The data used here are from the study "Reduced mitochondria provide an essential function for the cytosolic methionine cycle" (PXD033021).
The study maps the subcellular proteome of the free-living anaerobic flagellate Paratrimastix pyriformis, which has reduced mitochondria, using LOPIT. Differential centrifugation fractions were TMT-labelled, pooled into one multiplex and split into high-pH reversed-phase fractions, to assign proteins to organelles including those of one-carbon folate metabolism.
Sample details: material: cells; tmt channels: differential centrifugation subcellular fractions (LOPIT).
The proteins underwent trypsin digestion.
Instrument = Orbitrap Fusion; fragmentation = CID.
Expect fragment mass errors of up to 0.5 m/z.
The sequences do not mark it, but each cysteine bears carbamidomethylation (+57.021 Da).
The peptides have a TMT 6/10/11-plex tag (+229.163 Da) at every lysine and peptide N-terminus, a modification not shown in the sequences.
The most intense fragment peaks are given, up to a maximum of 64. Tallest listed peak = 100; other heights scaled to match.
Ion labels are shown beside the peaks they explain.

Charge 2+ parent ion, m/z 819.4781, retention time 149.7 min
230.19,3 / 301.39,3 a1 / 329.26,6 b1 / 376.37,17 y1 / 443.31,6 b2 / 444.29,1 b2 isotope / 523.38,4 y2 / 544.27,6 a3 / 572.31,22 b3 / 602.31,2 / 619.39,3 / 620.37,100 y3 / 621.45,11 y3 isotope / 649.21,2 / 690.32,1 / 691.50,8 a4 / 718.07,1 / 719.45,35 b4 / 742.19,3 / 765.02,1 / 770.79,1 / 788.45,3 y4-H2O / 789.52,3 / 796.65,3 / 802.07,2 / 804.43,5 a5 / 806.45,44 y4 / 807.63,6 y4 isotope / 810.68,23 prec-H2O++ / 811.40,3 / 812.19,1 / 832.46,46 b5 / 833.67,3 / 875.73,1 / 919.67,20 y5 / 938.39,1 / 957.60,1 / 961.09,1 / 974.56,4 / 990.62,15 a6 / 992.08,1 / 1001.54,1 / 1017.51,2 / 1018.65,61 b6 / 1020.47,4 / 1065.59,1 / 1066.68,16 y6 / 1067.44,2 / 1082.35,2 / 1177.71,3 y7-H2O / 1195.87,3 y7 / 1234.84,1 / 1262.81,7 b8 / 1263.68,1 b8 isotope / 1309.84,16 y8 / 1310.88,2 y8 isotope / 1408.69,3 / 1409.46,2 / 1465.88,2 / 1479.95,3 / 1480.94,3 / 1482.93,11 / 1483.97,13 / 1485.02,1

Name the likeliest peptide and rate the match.
VNEFLWPFK
Certainty: firm

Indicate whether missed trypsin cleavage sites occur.
Missed cleavages: none.

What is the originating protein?
60S ribosomal protein L7 (PAPYR_6524, A0ABQ8UI34), residues 204 to 212.